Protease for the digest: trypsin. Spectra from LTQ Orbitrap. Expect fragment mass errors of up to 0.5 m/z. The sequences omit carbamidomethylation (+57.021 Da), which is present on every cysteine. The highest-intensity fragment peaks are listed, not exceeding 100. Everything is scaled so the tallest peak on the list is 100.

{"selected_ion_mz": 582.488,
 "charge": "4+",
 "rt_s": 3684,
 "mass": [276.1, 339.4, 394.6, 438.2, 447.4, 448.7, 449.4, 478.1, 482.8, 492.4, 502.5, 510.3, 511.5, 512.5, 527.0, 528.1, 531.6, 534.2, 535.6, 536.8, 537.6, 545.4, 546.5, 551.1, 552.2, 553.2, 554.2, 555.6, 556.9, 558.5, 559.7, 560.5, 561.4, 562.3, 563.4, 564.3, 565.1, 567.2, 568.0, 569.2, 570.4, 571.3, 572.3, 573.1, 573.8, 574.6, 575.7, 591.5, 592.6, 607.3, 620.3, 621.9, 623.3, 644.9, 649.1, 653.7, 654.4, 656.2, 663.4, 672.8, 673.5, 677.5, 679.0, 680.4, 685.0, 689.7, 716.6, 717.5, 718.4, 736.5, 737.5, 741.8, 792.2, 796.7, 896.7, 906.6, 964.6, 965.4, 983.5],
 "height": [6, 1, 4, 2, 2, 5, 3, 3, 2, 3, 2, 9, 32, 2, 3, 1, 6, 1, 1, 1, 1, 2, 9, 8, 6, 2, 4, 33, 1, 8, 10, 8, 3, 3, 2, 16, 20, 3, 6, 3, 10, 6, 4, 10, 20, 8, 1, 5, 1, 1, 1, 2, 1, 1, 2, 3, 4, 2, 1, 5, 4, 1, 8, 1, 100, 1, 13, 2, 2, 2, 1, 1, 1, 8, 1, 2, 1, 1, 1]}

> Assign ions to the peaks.
685.0 is y17³⁺ | 511.5 is y9²⁺ | 565.1 is b9-H2O²⁺ or b9-NH3²⁺ | 573.8 is b9²⁺ | 716.6 is y12²⁺ | 510.3 is b4 | 679.0 is y17-H2O³⁺ or y17-NH3³⁺ | 276.1 is b2 | 672.8 is y11²⁺ | 562.3 is y4

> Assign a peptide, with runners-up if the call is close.
DCPHIICSYCGATDDHYSR (prob. 99%)

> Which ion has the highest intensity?
That peak, m/z 685.0, is y17³⁺: the last 17 residues (PHIICSYCGATDDHYSR), charge 3+.

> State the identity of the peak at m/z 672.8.
m/z 672.8 is labelled y11²⁺, which refers to the last 11 residues (YCGATDDHYSR), charge 2+.

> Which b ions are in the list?
b2, b4 and b9.

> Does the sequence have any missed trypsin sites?
No missed cleavages.